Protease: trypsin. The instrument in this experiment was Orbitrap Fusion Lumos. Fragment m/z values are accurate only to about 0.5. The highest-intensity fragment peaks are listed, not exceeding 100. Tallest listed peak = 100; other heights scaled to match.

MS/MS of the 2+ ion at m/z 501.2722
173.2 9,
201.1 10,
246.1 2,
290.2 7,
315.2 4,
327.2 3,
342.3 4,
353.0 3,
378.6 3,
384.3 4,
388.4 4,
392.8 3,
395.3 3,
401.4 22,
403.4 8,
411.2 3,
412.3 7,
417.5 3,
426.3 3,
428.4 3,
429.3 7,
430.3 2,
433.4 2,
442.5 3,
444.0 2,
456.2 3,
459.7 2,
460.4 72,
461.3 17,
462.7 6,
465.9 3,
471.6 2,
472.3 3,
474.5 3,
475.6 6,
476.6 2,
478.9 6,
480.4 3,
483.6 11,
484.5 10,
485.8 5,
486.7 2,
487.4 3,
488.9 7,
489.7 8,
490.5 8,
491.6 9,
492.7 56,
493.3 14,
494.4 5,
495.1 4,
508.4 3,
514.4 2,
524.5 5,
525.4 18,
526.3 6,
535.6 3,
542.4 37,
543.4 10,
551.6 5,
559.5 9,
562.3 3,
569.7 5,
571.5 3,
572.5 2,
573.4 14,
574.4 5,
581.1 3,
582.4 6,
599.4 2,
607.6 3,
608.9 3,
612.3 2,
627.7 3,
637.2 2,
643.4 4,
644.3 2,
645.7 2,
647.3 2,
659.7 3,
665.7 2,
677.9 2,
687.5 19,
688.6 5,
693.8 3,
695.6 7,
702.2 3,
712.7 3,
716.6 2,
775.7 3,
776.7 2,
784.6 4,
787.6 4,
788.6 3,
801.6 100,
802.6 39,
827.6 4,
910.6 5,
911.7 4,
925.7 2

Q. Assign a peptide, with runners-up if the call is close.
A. SINNLGLDR
Probability: 0.99

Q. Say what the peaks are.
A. 173.2: a2; 201.1: b2; 290.2: y2; 315.2: b3; 401.4: y7++ or a4; 403.4: y3; 412.3: b4-NH3; 429.3: b4; 430.3: b4 iso1; 460.4: y4; 461.3: y4 iso1; 492.7: prec-H2O++; 524.5: b5-H2O; 525.4: b5-NH3; 526.3: b5-NH3 iso1; 542.4: b5; 543.4: b5 iso1; 573.4: y5; 574.4: y5 iso1; 582.4: b6-NH3; 599.4: b6; 687.5: y6; 688.6: y6 iso1; 801.6: y7; 802.6: y7 iso1; 827.6: b8